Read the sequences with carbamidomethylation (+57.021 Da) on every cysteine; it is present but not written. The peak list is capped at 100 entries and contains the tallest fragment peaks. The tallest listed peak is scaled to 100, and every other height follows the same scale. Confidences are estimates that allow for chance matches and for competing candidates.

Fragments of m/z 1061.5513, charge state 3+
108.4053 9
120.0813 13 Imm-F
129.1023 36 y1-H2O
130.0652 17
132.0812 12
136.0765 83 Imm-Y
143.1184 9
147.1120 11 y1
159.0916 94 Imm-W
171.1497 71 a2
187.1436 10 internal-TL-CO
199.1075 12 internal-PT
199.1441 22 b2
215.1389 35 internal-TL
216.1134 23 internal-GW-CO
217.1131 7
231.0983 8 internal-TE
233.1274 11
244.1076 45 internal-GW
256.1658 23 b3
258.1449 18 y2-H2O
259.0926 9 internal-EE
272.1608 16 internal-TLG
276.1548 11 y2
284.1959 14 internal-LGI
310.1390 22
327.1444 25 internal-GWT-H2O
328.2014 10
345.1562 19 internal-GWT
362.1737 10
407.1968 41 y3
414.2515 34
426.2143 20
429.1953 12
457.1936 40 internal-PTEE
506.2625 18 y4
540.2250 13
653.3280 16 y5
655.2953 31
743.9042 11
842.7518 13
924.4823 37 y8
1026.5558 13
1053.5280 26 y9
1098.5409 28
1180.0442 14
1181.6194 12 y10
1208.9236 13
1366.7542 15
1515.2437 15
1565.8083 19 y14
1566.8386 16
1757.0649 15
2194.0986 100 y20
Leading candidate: VVGWTLGIYPTEETAAEALKEGTLFVMEK, probability 0.90
PTMs: none
Molecular formula: C146H228N32O45S
Calculated monoisotopic mass: 3181.6257 Da
Observed mass: 3181.632 Da

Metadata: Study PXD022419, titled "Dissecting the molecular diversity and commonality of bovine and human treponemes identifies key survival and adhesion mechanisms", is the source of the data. Sample conditions: material: cell pellet. Protein cleavage by trypsin. MS used: Q Exactive.